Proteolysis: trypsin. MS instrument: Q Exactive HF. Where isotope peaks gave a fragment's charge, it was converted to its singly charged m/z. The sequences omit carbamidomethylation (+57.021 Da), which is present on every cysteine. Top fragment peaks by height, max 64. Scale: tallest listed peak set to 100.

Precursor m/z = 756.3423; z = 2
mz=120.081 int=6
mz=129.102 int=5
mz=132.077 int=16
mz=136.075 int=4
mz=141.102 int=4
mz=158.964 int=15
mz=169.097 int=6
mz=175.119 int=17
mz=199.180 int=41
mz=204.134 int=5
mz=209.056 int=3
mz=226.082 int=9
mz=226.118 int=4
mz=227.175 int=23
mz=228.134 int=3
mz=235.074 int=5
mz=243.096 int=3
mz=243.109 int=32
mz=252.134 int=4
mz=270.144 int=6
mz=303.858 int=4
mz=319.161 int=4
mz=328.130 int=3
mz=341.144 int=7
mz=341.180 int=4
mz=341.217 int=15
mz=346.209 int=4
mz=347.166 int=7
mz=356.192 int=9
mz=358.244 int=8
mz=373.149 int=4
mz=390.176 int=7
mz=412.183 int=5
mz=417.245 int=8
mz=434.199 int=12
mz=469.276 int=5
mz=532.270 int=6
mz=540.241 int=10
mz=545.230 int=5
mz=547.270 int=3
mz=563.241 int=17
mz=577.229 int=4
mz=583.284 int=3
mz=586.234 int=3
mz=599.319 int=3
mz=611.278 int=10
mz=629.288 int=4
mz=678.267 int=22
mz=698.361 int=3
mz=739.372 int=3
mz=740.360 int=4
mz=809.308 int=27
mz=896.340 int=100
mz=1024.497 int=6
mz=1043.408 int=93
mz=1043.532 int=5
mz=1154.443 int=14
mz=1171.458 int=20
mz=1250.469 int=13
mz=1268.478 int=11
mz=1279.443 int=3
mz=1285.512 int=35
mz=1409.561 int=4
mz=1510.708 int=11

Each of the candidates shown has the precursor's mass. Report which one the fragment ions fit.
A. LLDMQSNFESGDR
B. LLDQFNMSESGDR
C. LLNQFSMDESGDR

Choose C, LLNQFSMDESGDR. The b and y ions that match come to 6 for A, 6 for B and 14 for C.

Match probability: 0.99
Marked peaks: 120.081 [imm F], 175.119 [y1+], 199.180 [a2+], 227.175 [b2+], 228.134 [internal LN], 243.109 [internal NQ], 341.217 [b3+], 347.166 [y3+], 356.192 [internal LNQ], 390.176 [internal NQF], 434.199 [y4+], 469.276 [b4+], 545.230 [y5-H2O+], 563.241 [y5+], 577.229 [y10-H2O++], 586.234 [y10++], 599.319 [b5-NH3+], 678.267 [y6+], 809.308 [y7+], 896.340 [y8+], 1043.408 [y9+], 1154.443 [y10-NH3+], 1171.458 [y10+], 1268.478 [y11-NH3+], 1285.512 [y11+]